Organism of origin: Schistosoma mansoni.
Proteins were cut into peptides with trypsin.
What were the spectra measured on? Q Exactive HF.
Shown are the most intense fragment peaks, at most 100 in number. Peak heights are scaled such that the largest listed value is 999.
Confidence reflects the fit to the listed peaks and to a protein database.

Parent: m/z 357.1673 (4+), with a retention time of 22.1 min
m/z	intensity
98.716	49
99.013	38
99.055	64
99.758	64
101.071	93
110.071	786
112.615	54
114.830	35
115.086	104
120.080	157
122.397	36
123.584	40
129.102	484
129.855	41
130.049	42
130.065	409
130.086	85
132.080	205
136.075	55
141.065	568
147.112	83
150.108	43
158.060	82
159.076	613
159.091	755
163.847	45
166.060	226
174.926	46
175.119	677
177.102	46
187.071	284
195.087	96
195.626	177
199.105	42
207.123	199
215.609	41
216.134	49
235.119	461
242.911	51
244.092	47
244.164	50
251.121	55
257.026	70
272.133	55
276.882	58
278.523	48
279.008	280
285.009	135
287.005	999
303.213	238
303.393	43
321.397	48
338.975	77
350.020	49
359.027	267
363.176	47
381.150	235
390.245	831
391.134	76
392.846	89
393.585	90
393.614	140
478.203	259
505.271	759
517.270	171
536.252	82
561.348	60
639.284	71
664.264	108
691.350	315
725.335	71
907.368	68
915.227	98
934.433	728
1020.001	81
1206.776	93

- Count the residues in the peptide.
  Number of residues: 13.

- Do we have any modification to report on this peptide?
  No, none.

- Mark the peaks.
  immonium H at 110.07 | a2 at 159.08 | immonium W at 159.09 | y1 at 175.12 | b2 at 187.07 | int HG at 195.09 | y3 2+ at 195.63 | int PH-CO at 207.12 | int SK at 216.13 | int PH at 235.12 | int GAD at 244.09 | y2 at 303.21 | int APHG at 363.18 | int HGAD at 381.15 | y3 at 390.25 | int PHGAD at 478.20 | y4 at 505.27 | y9 2+ at 536.25 | y5 at 691.35 | y8 at 934.43

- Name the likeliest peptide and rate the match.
  ADAPHGADWDSKR, probability 99%

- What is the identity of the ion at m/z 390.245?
  The peak at m/z 390.245 is y3: the last 3 residues (SKR), charge 1+.

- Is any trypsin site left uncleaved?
  The sequence shows 1: after K12.

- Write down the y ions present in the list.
  y1, y2, y3, y4, y5, y8 and y9.

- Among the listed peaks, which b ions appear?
  b2.